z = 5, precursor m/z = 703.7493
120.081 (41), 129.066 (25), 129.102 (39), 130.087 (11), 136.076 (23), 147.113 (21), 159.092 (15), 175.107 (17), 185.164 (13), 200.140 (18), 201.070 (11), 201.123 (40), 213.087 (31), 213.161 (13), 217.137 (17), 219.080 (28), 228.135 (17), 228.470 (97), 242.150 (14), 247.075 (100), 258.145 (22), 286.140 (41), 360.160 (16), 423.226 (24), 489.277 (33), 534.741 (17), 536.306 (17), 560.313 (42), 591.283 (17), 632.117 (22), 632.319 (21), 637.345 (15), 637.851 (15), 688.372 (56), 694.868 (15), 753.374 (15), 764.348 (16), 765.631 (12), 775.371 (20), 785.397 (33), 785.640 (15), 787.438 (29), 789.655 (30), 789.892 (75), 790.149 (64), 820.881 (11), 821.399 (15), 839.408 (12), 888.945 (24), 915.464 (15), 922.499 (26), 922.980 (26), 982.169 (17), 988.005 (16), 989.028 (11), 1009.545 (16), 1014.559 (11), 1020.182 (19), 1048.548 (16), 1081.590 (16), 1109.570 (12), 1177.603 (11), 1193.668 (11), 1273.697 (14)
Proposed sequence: MDLPDAQDKFHELMSQLQNPKDFLHLFEK
ID confidence: probable, 90%
Other possibilities: -
PTMs: none
Bond coverage: 12 of 28
Protein match: GTP-binding protein 10 (GTPBP10, A4D1E9)
Location: 280-308
Taxon: Homo sapiens
Precursor neutral mass: 3513.710 Da
Matched peaks:
120.081 41 imm. F
129.066 25 unassigned
129.102 39 y1-H2O
130.087 11 y1-NH3
136.076 23 unassigned
147.113 21 y1
159.092 15 unassigned
175.107 17 unassigned
185.164 13 unassigned
200.140 18 unassigned
201.070 11 unassigned
201.123 40 unassigned
213.087 31 unassigned
213.161 13 unassigned
217.137 17 unassigned
219.080 28 a2
228.135 17 unassigned
228.470 97 unassigned
242.150 14 unassigned
247.075 100 b2
258.145 22 y2-H2O
286.140 41 unassigned
360.160 16 b3
423.226 24 y3
489.277 33 unassigned
534.741 17 unassigned
536.306 17 y4
560.313 42 unassigned
591.283 17 unassigned
632.117 22 unassigned
632.319 21 unassigned
637.345 15 y10++
637.851 15 y10++ iso1
688.372 56 unassigned
694.868 15 unassigned
753.374 15 unassigned
764.348 16 unassigned
765.631 12 unassigned
775.371 20 unassigned
785.397 33 y19+++
785.640 15 unassigned
787.438 29 unassigned
789.655 30 unassigned
789.892 75 unassigned
790.149 64 unassigned
820.881 11 unassigned
821.399 15 unassigned
839.408 12 unassigned
888.945 24 unassigned
915.464 15 y22+++
922.499 26 y15++
922.980 26 unassigned
982.169 17 unassigned
988.005 16 y16++
989.028 11 unassigned
1009.545 16 unassigned
1014.559 11 unassigned
1020.182 19 y25+++
1048.548 16 y8
1081.590 16 unassigned
1109.570 12 unassigned
1177.603 11 y19++
1193.668 11 unassigned
1273.697 14 y10

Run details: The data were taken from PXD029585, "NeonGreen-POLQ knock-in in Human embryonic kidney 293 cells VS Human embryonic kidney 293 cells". The sample was obtained from Homo sapiens. Sample details: strain: HEK-293T; material: nuclear extract; extract: mNeonGreen-Trap immunoprecipitation. The digesting enzyme was trypsin. Setup: Orbitrap Exploris 480, HCD.